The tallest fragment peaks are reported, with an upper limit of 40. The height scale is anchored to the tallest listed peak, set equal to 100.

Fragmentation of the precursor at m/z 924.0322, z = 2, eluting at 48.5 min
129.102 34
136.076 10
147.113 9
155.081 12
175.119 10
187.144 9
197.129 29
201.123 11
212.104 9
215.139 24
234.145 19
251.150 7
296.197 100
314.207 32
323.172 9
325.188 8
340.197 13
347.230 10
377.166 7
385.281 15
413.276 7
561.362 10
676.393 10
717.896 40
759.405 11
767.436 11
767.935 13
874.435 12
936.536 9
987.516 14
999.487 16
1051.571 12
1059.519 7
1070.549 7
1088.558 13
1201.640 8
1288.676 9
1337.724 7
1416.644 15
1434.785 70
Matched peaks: 129.102 (y1-H2O), 147.113 (y1), 187.144 (a2), 197.129 (b2-H2O), 201.123 (int. TV), 215.139 (b2), 234.145 (y2), 296.197 (b3-H2O), 314.207 (b3), 347.230 (y3), 385.281 (a4), 413.276 (b4), 561.362 (y5), 676.393 (y6), 717.896 (y13²⁺), 767.436 (y14²⁺), 767.935 (y14²⁺ M+1), 936.536 (y8), 1051.571 (y9), 1337.724 (y12), 1434.785 (y13)
Suggested sequence: ITVVPSAKDFIDLTLSK
Conf.: 99%
PTMs: none | Molecular formula: C85H143N19O26 | Precursor error: +2.5 ppm | Explained intensity: 71% | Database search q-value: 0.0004 | From protein: GTP-binding protein 4 (Gtpbp4, Q99ME9) | Residues: 9-25 | Neutral mass: 1846.050 Da

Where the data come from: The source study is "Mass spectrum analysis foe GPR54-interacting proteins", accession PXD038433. Sample origin: Mus musculus. Sample details: strain: RAW264.7; material: macrophage cell line whole-cell lysate; time: 20 minutes; extract: anti-Gpr54 immunoprecipitation, on-bead tryptic digest. Proteolysis: trypsin. Spectra were acquired by HCD fragmentation; the instrument was Q Exactive.